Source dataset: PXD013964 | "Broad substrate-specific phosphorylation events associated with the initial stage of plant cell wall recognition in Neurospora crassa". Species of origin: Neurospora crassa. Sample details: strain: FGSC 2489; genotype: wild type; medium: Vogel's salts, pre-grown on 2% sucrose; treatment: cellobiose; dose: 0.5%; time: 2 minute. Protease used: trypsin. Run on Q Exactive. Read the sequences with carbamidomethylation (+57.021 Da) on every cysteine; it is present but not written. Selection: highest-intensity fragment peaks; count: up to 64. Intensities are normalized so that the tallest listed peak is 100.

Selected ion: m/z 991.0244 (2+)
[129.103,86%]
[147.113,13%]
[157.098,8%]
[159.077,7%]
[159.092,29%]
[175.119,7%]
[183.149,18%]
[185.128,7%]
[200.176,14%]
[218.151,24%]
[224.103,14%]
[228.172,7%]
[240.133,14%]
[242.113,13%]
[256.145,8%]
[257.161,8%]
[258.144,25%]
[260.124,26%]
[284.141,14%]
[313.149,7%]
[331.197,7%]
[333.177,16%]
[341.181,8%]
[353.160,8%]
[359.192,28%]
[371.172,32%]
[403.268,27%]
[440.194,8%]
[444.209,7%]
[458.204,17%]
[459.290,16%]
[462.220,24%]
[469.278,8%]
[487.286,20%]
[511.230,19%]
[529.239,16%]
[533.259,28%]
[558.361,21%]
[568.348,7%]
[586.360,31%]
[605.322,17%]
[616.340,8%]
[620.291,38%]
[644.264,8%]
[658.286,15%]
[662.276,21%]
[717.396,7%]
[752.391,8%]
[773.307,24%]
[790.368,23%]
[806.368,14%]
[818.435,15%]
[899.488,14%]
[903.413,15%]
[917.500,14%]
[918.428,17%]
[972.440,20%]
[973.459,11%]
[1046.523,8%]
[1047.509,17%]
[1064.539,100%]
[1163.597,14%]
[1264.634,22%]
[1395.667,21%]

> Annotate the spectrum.
y1-H2O 129.103
y1 147.113
a2 200.176
b2 228.172
int(TSA-H2O) 242.113
y2-H2O 257.161
y2-NH3 258.144
int(TSA) 260.124
int(PTN) 313.149
int(VTSA) 359.192
y3 403.268
a5 459.290
b5-H2O 469.278
b5 487.286
a6 558.361
b6-H2O 568.348
b6 586.360
y5 605.322
int(PTNFSD) 662.276
b7 717.396
y6 752.391
b8 818.435
b9-H2O 899.488
b9 917.500
y9-H2O 1046.523
y9-NH3 1047.509
y9 1064.539
y10 1163.597
y11 1264.634
y12 1395.667

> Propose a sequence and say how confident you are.
1. KVTSAVMTVPTNFSDKQK | 99%